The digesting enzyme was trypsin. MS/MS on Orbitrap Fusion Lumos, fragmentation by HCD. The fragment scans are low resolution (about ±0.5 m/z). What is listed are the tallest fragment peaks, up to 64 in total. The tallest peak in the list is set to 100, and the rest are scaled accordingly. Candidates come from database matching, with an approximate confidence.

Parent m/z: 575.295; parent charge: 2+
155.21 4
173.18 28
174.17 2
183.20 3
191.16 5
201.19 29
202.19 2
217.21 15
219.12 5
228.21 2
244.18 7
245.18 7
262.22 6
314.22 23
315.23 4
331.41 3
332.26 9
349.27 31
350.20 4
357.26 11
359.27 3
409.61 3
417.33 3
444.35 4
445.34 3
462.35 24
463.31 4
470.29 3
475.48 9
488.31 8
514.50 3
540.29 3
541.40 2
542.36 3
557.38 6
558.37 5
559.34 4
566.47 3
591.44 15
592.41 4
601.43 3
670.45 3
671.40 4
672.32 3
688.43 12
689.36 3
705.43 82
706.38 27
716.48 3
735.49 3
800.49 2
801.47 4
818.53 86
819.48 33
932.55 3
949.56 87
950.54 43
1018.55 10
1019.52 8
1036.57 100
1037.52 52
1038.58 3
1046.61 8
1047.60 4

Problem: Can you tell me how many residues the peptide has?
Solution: Number of residues: 10.

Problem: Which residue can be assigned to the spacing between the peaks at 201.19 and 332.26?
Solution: A difference of 131.07 is observed; it matches methionine (M), residue mass 131.04.

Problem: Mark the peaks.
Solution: 262.22 = y2+ +DK, 349.27 = y3+ +S, 462.35 = y4+ +I, 591.44 = y5+ +E, 705.43 = y6+ +N, 818.53 = y7+ +L, 949.56 = y8+ +M, 475.48 = y8++, 1036.57 = y9+ +S, 201.19 = b2+ +LS, 332.26 = b3+ +M, 559.34 = b5+ +LN, 688.43 = b6+ +E, 244.18 = y2-H2O+, 444.35 = y4-H2O+, 800.49 = y7-H2O+, 932.55 = y8-NH3+, 1018.55 = y9-H2O+, 183.20 = b2-H2O+, 314.22 = b3-H2O+, 542.36 = b5-NH3+, 670.45 = b6-H2O+, 671.40 = b6-NH3+, 173.18 = a2+, 417.33 = a4+, 566.47 = p-H2O++, 350.20 = y3+ isotope, 463.31 = y4+ isotope, 592.41 = y5+ isotope, 689.36 = b6+ isotope, 706.38 = y6+ isotope, 819.48 = y7+ isotope, 950.54 = y8+ isotope, 1037.52 = y9+ isotope

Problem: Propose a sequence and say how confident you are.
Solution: LSMLNEISDK (very high, 99%)

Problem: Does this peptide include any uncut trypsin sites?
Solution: No, none.

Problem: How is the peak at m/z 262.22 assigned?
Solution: The peak at m/z 262.22 is y2+: the last 2 residues (DK), charge 1+.